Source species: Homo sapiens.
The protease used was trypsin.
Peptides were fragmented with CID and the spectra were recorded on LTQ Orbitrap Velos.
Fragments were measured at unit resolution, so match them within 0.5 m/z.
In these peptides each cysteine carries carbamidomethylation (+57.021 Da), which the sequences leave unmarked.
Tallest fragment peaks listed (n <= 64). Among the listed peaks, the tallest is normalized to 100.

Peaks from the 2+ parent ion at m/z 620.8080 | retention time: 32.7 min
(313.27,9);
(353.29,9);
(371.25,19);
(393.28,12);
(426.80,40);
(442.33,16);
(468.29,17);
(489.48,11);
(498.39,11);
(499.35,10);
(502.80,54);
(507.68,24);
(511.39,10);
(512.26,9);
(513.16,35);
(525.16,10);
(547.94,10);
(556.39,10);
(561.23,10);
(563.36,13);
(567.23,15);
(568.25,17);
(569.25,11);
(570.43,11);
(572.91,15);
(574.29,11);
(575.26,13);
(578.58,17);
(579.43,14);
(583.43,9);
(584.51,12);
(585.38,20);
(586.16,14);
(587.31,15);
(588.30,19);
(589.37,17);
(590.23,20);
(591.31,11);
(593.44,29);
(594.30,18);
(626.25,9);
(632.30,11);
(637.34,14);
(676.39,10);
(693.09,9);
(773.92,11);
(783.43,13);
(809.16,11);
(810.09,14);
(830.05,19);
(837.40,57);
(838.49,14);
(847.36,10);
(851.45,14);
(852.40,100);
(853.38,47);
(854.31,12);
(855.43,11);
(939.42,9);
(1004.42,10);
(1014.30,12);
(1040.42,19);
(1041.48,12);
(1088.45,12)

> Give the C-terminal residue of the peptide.
Arginine, symbol R.

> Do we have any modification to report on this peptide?
Yes. Modification list: a heavy SILAC label on R11.

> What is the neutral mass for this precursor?
1239.601 Da, from (m/z − 1.00728) × 2.

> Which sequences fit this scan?
1. AESTPEIAEQR(+10.01) | very strong, 99%

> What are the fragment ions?
313.27: y2 +QR(+10.01), 442.33: y3 +E, 513.16: y4 +A, 626.25: y5 +I, 852.40: y7 +PE, 426.80: y7²⁺, 1040.42: y9 +ST, 585.38: y10²⁺ +E, 853.38: y7 iso1, 1041.48: y9 iso1

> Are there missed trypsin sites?
There are none.

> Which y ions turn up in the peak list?
y2, y3, y4, y5, y7, y9 and y10.

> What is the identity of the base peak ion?
The peak at m/z 852.40 is y7: the last 7 residues (PEIAEQR), charge 1+.

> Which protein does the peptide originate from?
COP9 signalosome complex subunit 1 (GPS1, Q13098), residues 225 to 235.